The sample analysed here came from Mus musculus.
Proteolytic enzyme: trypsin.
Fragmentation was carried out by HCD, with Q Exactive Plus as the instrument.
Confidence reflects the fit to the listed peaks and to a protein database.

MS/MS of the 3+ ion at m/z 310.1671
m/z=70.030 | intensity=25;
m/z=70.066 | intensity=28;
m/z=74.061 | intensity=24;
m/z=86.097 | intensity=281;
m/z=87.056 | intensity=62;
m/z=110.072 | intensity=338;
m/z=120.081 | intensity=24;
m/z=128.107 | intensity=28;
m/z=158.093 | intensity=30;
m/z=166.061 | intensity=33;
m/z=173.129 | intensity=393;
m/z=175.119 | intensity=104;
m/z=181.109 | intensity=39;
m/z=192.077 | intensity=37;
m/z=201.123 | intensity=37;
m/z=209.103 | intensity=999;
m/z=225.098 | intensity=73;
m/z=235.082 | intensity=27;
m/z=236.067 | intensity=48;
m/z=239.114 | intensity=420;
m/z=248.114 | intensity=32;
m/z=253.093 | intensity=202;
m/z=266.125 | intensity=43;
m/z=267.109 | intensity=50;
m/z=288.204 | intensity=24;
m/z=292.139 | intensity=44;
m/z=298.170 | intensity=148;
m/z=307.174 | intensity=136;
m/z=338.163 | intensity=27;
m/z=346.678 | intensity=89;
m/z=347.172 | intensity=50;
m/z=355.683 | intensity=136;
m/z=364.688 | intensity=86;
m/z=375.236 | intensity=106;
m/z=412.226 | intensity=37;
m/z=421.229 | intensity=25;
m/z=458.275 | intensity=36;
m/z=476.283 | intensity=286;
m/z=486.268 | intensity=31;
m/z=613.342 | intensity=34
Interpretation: SLDHTSIR
Reliability: 0.99
Runners-up: -
Mods: none
Elemental formula: C38H65N13O14
Calculated monoisotopic mass: 927.4774 Da
Bond coverage: 7 of 7
From protein: Cytochrome c1, heme protein, mitochondrial (Cyc1, Q9D0M3)
Location: 104-111
Observed mass: 927.479 Da
Ion assignments: imm T at 74.061; imm L/I at 86.097; imm H at 110.072; y1-NH3 at 158.093; a2 at 173.129; y1 at 175.119; b2 at 201.123; internal DH-CO at 225.098; internal HT at 239.114; internal DH at 253.093; y2 at 288.204; y5-H2O(2+) at 298.170; y5(2+) at 307.174; y6-H2O(2+) at 355.683; y6(2+) at 364.688; y3 at 375.236; y7-H2O(2+) at 412.226; y7(2+) at 421.229; y4-H2O at 458.275; y4 at 476.283; y5 at 613.342